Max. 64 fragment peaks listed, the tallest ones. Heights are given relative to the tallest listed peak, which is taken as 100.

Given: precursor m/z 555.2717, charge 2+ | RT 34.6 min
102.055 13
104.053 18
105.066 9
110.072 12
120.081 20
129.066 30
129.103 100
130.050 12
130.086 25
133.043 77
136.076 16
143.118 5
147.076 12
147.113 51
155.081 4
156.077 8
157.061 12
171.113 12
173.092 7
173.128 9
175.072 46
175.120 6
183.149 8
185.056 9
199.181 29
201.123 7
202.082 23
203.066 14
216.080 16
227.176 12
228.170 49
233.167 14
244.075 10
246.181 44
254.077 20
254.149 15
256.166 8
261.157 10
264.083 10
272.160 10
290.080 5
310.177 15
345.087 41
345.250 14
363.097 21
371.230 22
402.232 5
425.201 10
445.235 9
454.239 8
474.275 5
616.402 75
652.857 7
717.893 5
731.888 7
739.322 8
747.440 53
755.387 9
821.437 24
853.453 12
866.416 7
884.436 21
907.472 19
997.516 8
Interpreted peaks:
147.113,y1
246.181,y2
345.250,y3
616.402,y6
747.440,y7
907.472,y8
454.239,y8++
203.066,b2
363.097,b3
129.103,y1-H2O
130.086,y1-NH3
228.170,y2-H2O
445.235,y8-H2O++
185.056,b2-H2O
345.087,b3-H2O
175.072,a2
254.149,GTL-H2O internal
272.160,GTL internal
371.230,GTLV internal
104.053,Imm-M
133.043,Imm-C(cam)
Plausible peptides:
- DSC(+57.02)MGTLVVK [0.99]
Chemical formula: C45H80N12O16S2; Intensity explained: 59%; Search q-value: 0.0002; Protein match: Complement C3 (C3, Q2UVX4); Position in protein: 555-564; Species: Bos taurus; Measured neutral mass: 1108.529 Da

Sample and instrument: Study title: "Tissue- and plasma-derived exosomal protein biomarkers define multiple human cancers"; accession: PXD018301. Species in the dataset: Homo sapiens and Mus musculus. Experimental condition: strain: AsPC-1 (pancreatic cancer cell line); material: exosomes from cell culture supernatant; extract: sequential ultracentrifugation, tryptic digest. Proteins were subjected to digestion with trypsin. Fragmentation: HCD.